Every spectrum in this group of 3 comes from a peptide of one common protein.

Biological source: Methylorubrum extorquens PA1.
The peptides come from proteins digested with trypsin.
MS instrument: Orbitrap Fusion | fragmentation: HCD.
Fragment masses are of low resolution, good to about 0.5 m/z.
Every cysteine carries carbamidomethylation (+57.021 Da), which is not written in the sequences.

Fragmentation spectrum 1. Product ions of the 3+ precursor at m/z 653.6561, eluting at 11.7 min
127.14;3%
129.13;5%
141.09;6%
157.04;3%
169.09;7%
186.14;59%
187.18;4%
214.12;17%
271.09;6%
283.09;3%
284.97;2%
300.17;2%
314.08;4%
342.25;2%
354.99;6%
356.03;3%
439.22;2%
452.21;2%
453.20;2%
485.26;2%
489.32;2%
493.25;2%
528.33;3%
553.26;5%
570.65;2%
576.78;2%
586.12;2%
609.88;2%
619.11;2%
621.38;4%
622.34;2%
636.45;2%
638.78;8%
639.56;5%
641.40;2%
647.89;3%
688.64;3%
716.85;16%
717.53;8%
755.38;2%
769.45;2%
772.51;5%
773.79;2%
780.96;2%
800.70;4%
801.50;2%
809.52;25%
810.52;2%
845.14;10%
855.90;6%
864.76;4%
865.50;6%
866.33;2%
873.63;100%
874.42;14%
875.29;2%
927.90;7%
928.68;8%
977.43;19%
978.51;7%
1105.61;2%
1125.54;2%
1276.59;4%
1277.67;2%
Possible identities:
- NVGAGQGVGNKPGSDQTSSAK, 0.99
Annotated peaks: 493.25 (y5) | 621.38 (y6) | 977.43 (y10) | 1105.61 (y11) | 553.26 (y11(2+)) | 1276.59 (y13) | 638.78 (y13(2+)) | 688.64 (y14(2+)) | 716.85 (y15(2+)) | 809.52 (y17(2+)) | 845.14 (y18(2+)) | 873.63 (y19(2+)) | 214.12 (b2) | 271.09 (b3) | 342.25 (b4) | 129.13 (y1-18) | 186.14 (a2) | 647.89 (p-18(3+)) | 978.51 (y10 M+1) | 1277.67 (y13 M+1)

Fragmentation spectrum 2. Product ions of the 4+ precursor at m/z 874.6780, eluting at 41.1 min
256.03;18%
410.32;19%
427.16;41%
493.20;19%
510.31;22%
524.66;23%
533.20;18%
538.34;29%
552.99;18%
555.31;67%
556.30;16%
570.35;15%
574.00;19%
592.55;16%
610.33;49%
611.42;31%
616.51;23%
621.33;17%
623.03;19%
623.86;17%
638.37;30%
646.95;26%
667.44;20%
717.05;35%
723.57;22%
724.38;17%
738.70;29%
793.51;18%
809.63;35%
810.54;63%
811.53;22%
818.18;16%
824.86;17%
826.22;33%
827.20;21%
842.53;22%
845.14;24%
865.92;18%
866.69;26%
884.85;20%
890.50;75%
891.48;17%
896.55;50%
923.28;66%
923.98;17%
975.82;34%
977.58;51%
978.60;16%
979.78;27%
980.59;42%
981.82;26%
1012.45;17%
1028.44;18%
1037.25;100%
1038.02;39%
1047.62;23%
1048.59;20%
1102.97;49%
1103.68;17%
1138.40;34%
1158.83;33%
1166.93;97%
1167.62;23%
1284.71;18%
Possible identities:
- LAGGQQPASPGTVGAMNNVGAGQGVGNKPGSDQTSSAK, 0.99
Annotated peaks: 493.20 (y5) | 621.33 (y6) | 977.58 (y10) | 717.05 (y15(2+)) | 809.63 (y17(2+)) | 923.28 (y20(2+)) | 1037.25 (y22(2+)) | 1102.97 (y23(2+)) | 1138.40 (y24(2+)) | 1166.93 (y25(2+)) | 896.55 (y29(3+)) | 427.16 (b5) | 555.31 (b6) | 723.57 (b8) | 810.54 (b9) | 410.32 (b5-17) | 538.34 (b6-17) | 793.51 (b9-17) | 1047.62 (b12-18) | 845.14 (y18(2+) or y27(3+)) | 556.30 (b6 M+1) | 811.53 (b9 M+1) | 978.60 (y10 M+1)

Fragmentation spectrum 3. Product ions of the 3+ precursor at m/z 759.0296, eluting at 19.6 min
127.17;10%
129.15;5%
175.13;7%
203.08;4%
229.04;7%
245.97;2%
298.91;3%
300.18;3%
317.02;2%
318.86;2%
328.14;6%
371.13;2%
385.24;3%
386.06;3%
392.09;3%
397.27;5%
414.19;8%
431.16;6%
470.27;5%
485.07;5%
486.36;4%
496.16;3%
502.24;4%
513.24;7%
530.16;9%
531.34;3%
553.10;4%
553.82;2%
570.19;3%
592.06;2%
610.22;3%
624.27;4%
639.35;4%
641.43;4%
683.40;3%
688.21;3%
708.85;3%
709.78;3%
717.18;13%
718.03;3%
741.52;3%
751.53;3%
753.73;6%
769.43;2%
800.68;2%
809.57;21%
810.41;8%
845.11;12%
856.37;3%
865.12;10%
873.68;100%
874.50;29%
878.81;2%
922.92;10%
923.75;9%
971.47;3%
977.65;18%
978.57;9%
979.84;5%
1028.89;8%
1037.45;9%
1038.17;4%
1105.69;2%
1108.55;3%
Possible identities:
- AMNNVGAGQGVGNKPGSDQTSSAK, 0.99
Annotated peaks: 392.09 (y4) | 1105.69 (y11) | 717.18 (y15(2+)) | 809.57 (y17(2+)) | 845.11 (y18(2+)) | 873.68 (y19(2+)) | 922.92 (y20(2+)) | 1037.45 (y22(2+)) | 203.08 (b2) | 317.02 (b3) | 431.16 (b4) | 530.16 (b5) | 414.19 (b4-17) | 513.24 (b5-17) | 570.19 (b6-17) | 175.13 (a2) | 977.65 (y10 or b21-17(2+)) | 531.34 (b5 M+1)

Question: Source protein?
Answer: Exopolysaccharide production protein YjbE (BK022_15175, A0A1S1P7Y3).

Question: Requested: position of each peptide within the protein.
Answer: LAGGQQPASPGTVGAMNNVGAGQGVGNKPGSDQTSSAK (56-93), AMNNVGAGQGVGNKPGSDQTSSAK (70-93), NVGAGQGVGNKPGSDQTSSAK (73-93).

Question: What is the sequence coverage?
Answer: Sequence coverage is 30% (38 of 128 residues).